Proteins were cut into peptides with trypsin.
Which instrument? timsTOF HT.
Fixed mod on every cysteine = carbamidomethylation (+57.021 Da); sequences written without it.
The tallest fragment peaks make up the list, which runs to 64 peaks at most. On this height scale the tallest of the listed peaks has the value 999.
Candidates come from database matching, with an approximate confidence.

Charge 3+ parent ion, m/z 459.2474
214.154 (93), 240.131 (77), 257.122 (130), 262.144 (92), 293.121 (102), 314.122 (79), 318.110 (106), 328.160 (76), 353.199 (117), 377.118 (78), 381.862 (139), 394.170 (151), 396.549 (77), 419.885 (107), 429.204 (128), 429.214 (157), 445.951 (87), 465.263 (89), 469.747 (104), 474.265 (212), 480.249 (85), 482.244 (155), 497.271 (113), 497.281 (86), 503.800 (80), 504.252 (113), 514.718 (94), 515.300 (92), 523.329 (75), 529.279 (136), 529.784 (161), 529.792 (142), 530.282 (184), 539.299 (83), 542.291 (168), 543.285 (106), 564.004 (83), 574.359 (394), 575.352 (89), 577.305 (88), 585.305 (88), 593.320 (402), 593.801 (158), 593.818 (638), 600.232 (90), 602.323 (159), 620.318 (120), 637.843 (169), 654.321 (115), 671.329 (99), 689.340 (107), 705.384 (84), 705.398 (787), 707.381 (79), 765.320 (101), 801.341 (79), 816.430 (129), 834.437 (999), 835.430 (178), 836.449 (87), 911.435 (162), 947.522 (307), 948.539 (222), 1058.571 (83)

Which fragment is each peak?
257.122 [int QQ], 318.110 [int MDA], 328.160 [int AQQ], 353.199 [y6++], 429.214 [b4+], 465.263 [y8-H2O++], 474.265 [y8++], 529.279 [y9-H2O++], 529.784 [y9-NH3++], 530.282 [y9-NH3++ isotope], 542.291 [b5+], 574.359 [y5+], 593.320 [y10-H2O++], 593.818 [y10-NH3++], 602.323 [y10++], 637.843 [y11++], 654.321 [b6-NH3+], 671.329 [b6+], 705.398 [y6+], 816.430 [y7-H2O+], 834.437 [y7+], 947.522 [y8+], 1058.571 [y9-NH3+]

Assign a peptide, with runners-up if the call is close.
1. TAQQIEMDAIKK, 99%

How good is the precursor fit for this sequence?
The m/z should be 459.2465 in theory, so the error is +1.9 ppm.

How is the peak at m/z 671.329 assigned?
m/z 671.329, ion b6+, the first 6 residues (TAQQIE), charge 1+.